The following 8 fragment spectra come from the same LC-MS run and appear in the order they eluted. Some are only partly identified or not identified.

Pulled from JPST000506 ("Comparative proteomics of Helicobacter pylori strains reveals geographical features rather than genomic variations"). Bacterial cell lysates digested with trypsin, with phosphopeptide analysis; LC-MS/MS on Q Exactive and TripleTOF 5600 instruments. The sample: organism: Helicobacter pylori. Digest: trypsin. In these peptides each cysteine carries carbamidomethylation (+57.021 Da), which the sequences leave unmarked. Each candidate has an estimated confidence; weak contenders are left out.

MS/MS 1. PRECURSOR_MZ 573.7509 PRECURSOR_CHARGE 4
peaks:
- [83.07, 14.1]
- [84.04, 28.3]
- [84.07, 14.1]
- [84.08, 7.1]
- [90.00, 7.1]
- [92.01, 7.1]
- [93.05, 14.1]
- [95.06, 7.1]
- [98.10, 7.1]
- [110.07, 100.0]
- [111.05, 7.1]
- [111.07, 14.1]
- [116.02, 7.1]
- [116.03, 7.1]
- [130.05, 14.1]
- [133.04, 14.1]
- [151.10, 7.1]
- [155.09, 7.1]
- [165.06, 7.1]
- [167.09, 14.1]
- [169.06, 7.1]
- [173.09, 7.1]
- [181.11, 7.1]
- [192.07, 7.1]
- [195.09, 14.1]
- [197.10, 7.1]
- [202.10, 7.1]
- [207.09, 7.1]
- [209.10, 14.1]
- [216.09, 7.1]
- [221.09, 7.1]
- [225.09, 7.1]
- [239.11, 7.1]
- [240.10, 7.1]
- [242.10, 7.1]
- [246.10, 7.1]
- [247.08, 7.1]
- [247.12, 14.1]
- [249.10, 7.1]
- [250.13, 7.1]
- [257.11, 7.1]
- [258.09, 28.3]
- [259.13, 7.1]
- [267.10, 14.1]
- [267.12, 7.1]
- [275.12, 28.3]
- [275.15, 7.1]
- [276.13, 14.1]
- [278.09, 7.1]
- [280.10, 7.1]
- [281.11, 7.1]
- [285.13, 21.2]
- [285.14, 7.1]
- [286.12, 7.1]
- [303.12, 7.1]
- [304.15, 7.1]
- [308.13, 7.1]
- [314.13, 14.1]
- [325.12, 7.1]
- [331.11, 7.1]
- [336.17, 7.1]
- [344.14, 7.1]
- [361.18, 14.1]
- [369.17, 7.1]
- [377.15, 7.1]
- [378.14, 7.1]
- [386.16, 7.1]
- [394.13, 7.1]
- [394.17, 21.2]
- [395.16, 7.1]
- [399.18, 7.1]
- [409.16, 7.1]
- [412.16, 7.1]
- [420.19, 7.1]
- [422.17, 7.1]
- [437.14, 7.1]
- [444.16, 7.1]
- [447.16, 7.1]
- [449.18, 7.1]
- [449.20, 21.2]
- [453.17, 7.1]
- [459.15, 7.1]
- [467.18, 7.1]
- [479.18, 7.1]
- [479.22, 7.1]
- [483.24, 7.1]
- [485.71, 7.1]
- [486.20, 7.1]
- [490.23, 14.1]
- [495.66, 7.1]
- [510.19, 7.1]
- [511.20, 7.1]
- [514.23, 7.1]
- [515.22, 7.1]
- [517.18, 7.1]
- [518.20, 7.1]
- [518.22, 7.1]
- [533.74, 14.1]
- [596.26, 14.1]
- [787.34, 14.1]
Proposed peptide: no reliable match

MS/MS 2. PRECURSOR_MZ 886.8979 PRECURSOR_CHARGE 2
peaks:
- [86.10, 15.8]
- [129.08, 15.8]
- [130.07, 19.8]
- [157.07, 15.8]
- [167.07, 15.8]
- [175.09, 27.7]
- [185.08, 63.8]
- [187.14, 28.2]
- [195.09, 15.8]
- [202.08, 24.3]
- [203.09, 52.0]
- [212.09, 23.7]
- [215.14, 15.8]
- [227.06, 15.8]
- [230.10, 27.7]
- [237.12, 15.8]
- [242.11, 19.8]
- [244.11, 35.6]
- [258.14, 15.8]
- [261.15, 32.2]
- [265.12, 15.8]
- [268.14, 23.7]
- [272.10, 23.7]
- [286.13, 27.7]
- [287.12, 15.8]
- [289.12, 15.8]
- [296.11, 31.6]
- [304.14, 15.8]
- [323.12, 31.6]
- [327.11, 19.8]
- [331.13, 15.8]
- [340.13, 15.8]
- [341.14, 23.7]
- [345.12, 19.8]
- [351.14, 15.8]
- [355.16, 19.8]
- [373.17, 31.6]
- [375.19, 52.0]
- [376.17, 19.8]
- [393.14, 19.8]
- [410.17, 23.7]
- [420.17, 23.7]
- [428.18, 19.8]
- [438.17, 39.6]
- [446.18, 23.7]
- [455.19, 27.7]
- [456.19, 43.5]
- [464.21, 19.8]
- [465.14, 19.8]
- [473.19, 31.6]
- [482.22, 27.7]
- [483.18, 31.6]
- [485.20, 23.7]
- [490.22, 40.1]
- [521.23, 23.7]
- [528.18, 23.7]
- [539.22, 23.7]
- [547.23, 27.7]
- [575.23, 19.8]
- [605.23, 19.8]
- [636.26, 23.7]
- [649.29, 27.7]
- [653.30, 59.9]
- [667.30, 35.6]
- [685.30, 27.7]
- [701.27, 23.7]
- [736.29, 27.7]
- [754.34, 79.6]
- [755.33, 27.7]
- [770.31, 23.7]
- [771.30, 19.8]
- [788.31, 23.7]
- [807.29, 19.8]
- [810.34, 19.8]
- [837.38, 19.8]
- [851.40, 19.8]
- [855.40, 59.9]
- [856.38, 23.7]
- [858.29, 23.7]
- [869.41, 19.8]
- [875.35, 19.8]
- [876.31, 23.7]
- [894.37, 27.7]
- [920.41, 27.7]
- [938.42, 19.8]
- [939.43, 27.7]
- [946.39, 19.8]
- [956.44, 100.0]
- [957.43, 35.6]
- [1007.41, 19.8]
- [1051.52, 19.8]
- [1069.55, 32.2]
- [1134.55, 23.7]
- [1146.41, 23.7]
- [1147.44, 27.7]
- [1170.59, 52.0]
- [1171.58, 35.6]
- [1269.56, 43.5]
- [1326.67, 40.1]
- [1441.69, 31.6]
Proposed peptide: no reliable match

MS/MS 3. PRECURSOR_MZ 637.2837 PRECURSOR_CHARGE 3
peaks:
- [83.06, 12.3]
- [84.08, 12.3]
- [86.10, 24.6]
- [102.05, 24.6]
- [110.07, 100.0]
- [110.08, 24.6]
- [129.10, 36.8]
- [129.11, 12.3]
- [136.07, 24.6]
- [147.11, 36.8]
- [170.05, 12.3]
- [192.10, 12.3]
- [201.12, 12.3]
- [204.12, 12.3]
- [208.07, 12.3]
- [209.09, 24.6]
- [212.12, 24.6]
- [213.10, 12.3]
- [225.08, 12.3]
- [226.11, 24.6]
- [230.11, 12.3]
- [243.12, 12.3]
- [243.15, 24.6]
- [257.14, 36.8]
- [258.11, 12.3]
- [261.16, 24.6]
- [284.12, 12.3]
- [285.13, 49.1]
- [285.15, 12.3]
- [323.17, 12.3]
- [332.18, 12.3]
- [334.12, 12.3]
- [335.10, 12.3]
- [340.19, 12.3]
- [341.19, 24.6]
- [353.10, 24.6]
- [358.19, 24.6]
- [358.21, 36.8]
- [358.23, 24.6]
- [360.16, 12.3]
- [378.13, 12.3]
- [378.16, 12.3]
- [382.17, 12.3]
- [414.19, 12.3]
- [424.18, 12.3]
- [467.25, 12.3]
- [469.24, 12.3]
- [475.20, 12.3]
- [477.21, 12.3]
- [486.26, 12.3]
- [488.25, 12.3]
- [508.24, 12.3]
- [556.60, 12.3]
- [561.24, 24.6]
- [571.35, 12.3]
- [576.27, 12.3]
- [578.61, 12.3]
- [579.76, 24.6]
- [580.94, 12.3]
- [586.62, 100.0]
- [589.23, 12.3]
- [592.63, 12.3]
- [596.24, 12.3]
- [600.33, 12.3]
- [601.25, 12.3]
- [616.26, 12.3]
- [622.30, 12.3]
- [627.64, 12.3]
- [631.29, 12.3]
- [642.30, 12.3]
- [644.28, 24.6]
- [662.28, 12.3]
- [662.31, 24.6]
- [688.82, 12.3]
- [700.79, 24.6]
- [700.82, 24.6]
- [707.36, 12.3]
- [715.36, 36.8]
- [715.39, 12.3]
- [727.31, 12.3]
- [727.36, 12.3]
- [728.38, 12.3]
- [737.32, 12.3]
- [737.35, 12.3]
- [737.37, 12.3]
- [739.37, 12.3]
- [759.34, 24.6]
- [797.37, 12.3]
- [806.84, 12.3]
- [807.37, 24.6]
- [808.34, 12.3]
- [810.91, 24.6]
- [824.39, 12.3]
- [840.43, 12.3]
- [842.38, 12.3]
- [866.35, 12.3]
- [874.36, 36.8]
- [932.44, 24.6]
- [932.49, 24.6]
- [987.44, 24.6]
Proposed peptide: unidentified

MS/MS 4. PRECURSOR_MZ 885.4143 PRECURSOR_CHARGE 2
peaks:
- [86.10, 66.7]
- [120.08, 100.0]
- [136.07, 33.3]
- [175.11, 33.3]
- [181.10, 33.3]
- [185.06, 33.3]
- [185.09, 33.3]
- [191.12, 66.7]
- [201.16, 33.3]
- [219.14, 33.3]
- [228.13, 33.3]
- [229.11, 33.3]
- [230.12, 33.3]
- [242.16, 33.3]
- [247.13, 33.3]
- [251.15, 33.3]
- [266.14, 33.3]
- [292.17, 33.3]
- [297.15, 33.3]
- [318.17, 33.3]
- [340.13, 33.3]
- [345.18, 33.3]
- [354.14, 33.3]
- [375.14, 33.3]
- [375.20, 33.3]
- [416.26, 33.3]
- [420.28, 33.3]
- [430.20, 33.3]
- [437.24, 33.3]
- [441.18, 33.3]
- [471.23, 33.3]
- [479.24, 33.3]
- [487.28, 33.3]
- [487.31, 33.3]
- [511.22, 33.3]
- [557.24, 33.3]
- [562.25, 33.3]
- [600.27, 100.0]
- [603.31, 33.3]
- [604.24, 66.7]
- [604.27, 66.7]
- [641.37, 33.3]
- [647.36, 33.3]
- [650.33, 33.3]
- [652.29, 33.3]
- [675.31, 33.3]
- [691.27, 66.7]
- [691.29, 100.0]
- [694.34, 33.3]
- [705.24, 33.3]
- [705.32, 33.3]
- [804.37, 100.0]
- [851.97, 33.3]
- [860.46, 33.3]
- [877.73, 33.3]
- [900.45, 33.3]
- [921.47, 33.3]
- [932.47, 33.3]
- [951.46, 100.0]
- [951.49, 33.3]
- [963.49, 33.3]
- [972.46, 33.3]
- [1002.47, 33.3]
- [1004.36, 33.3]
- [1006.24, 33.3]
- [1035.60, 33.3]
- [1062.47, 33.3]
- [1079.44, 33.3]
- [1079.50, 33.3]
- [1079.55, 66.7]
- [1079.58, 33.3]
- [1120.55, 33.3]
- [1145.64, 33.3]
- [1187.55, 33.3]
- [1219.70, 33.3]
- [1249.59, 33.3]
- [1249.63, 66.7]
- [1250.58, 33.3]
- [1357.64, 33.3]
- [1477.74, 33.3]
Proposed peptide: no reliable match

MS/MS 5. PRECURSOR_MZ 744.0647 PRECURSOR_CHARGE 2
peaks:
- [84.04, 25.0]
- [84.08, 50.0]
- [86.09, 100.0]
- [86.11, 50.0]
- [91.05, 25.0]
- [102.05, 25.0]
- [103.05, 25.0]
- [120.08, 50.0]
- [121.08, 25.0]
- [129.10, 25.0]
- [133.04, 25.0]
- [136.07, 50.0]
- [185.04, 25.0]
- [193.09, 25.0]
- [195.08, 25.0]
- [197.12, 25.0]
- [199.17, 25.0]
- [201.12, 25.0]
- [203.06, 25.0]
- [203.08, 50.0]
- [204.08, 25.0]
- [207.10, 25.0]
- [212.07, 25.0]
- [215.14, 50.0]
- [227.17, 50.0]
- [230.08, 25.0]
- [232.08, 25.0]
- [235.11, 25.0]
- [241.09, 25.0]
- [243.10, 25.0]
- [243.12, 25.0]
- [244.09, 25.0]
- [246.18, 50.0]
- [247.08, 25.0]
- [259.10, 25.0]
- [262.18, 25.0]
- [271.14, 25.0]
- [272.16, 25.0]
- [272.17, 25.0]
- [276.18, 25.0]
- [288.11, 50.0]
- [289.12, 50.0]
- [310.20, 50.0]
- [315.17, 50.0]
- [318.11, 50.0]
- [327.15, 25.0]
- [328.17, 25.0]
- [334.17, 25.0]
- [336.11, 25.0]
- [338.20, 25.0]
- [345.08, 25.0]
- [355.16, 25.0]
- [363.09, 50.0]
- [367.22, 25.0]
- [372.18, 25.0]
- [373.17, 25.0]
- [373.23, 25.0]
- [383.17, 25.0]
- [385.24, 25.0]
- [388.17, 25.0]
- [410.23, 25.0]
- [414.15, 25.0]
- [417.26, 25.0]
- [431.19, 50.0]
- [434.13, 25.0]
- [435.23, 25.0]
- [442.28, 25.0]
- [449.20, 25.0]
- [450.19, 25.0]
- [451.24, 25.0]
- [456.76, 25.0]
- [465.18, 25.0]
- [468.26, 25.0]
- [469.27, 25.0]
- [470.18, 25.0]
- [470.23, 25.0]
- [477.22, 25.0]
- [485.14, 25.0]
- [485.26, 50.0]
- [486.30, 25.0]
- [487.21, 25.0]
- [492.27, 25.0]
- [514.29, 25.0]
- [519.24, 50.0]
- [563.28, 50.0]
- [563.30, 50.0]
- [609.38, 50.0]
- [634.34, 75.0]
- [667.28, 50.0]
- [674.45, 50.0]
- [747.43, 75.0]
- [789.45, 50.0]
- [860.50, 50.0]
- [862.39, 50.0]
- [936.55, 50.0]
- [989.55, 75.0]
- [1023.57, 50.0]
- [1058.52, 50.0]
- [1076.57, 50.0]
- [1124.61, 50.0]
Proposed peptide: no confident match

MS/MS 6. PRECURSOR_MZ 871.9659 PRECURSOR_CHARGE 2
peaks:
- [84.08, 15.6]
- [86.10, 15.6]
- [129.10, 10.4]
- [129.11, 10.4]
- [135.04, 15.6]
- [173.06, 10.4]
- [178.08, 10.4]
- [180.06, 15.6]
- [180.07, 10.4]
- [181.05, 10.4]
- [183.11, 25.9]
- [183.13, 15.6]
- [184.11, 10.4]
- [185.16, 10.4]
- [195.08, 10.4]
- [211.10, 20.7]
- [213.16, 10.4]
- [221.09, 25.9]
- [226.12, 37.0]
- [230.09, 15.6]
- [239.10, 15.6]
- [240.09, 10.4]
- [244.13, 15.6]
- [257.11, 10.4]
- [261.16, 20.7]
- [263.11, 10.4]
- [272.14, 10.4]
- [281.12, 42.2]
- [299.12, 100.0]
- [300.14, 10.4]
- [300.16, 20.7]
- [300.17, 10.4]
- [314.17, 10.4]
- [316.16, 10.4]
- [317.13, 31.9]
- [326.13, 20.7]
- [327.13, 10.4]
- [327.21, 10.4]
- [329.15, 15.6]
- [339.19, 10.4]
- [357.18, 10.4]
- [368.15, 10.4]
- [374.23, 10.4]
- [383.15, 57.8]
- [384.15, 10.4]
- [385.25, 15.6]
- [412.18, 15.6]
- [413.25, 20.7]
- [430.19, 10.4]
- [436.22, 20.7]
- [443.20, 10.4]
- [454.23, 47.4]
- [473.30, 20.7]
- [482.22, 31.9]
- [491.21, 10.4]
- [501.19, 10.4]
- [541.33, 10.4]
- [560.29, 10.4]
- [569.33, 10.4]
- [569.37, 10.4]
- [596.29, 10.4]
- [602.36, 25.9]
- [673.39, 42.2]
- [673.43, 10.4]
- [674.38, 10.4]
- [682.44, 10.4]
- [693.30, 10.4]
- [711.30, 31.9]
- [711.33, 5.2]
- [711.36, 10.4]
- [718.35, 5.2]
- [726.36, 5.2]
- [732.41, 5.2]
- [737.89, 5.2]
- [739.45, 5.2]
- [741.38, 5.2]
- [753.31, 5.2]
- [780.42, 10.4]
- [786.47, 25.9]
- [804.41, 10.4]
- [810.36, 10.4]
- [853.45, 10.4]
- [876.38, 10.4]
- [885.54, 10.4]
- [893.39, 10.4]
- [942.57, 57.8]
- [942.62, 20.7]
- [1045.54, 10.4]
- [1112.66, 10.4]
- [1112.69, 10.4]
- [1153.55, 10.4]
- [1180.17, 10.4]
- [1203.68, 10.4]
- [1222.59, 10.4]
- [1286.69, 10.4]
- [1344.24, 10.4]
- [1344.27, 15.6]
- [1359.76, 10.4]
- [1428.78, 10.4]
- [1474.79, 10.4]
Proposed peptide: not identified

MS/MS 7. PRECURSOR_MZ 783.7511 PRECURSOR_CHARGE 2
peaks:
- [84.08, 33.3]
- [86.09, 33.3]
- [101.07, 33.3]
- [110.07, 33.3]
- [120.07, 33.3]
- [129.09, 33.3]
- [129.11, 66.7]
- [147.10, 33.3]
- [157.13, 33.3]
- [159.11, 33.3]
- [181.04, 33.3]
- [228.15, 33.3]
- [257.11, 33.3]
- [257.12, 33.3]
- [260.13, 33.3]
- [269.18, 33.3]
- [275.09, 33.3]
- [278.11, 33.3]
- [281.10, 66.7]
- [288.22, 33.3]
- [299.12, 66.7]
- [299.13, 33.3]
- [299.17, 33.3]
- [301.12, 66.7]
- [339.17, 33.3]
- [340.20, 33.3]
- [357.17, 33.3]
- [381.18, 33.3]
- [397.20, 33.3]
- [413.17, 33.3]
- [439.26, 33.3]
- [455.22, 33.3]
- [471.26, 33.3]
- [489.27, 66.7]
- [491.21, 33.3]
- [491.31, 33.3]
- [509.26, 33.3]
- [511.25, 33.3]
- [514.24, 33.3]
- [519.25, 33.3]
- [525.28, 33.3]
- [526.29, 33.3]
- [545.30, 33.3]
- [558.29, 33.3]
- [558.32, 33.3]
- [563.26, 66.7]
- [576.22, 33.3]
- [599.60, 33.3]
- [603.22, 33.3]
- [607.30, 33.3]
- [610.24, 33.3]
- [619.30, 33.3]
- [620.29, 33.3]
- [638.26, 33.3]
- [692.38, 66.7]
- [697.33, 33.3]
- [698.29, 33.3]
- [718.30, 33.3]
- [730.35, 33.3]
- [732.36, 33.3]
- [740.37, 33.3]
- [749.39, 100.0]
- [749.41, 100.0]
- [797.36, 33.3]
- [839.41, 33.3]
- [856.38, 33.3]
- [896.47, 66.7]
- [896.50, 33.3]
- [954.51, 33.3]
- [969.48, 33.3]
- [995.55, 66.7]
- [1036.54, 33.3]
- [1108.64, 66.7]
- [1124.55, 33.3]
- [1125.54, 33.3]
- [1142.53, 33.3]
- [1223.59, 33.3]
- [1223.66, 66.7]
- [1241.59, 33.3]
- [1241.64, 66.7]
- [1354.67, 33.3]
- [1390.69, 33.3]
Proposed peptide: unknown

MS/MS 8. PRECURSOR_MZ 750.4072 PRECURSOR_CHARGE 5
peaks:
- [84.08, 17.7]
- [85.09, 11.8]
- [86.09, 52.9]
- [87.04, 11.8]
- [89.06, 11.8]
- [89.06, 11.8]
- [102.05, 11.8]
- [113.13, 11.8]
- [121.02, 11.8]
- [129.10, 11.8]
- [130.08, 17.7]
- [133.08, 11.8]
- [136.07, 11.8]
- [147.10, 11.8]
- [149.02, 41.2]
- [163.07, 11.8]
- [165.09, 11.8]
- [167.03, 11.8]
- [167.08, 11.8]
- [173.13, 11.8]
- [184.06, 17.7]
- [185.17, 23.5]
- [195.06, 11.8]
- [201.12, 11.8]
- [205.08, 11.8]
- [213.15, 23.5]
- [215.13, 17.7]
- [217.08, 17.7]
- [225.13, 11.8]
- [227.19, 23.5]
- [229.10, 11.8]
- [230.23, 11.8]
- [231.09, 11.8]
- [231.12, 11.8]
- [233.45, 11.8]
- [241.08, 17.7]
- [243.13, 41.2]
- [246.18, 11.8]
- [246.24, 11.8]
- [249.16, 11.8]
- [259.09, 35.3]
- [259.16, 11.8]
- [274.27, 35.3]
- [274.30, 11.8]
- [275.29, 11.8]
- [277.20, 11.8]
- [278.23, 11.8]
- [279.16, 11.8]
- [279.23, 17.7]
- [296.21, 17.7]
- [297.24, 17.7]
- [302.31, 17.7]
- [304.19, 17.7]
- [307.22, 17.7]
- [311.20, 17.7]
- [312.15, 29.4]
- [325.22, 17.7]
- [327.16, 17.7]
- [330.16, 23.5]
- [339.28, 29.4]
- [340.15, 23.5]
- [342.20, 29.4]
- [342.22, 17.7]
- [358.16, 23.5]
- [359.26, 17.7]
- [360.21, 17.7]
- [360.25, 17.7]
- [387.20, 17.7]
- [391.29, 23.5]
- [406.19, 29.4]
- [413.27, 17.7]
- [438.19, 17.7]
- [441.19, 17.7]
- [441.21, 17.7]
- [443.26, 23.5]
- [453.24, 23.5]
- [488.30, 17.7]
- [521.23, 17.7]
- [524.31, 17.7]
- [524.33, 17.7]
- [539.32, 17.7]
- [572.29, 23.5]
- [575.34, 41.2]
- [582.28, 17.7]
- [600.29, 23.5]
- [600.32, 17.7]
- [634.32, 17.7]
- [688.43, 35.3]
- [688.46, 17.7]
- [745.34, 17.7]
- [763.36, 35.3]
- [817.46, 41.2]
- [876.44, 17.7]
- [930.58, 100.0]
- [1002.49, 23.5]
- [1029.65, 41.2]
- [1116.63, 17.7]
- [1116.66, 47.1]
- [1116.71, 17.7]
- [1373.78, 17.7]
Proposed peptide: unknown